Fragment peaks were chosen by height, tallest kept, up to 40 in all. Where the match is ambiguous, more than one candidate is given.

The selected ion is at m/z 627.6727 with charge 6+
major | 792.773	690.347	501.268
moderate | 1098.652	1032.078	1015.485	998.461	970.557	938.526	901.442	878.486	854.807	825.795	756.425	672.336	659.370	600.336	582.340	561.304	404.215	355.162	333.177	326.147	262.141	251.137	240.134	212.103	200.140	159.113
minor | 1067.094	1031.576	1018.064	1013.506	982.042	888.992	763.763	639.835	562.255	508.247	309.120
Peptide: KPFSTEPNNLASVSSYRYSGIVHKKTLGVVPAADK
Reliability: 99%
Molecular formula: C169H270N46O51
Precursor mass error: -0.6 ppm
Backbone bonds with an ion: 17 of 34
Precursor neutral mass: 3759.993 Da
Residues the ladder does not order: K1-T5, P7-N8, S15-K24, T26-L27, G28-V29, D34-K35
Annotation: y2 262.141, y3 333.177, y4 404.215, y5 501.268, y5++ 251.137, y6 600.336, y8 756.425, y10 970.557, y11 1098.652, y21+++ 763.763, y22+++ 792.773, y23+++ 825.795, y24+++ 854.807, y25+++ 878.486, b5 561.304, b6 690.347, b8 901.442, b9 1015.485, b9++ 508.247, b6-H2O 672.336, b9-NH3 998.461, int. PN 212.103, int. PAA 240.134, int. PNN 326.147, int. PAAD 355.162, int. PFSTE 562.255

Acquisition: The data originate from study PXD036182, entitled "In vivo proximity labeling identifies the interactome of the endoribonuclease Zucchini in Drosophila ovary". Species: Drosophila melanogaster. Experimental condition: material: ovary; genotype: transgenic Zucchini-TurboID; treatment: bait: Zucchini-TurboID; extract: streptavidin-enriched biotinylated peptides. Protein digestion was performed with trypsin. Spectra were recorded on Orbitrap Eclipse using HCD fragmentation.